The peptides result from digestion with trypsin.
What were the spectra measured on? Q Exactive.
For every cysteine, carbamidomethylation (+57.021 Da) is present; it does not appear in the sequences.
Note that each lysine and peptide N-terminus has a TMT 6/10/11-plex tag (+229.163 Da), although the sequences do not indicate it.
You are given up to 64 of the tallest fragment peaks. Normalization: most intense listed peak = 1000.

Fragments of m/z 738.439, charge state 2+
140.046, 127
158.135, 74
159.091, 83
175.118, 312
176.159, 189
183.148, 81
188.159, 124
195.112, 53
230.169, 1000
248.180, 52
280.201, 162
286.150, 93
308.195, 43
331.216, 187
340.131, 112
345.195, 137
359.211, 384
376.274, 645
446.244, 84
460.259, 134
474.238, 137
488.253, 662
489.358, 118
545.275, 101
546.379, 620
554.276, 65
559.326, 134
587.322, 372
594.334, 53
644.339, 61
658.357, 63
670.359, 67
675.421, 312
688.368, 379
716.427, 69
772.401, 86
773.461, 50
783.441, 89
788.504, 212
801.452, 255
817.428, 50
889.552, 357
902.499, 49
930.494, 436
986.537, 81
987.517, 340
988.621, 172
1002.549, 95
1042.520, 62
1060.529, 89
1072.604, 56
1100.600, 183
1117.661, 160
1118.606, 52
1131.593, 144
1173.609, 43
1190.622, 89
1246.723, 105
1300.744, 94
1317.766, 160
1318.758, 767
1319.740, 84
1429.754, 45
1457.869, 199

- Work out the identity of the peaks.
  - tag ion, 230.169
- b2, 488.253
- y1, 376.274
- y3, 546.379
- b6, 930.494
- b1, 359.211
- b4, 688.368
- b3, 587.322
- y6, 889.552
- b7, 987.517
- y4, 675.421
- b5, 801.452
- y5, 788.504
- a1, 331.216
- b8, 1100.600
- y7, 988.621
- y8, 1117.661
- a2, 460.259
- y2, 489.358
- b5-H2O, 783.441
- b4-H2O, 670.359
- a8, 1072.604
- a5, 773.461
- a6, 902.499

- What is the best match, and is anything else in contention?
  EEVTLEGIK, 0.99

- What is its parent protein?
  RNA helicase (NEMVEDRAFT_v1g236625, A7RTJ5), residues 245 to 253; the same sequence is also encoded elsewhere (other genes: 1).

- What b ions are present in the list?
  b1, b2, b3, b4, b5, b6, b7 and b8.

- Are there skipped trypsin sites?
  Count: 0.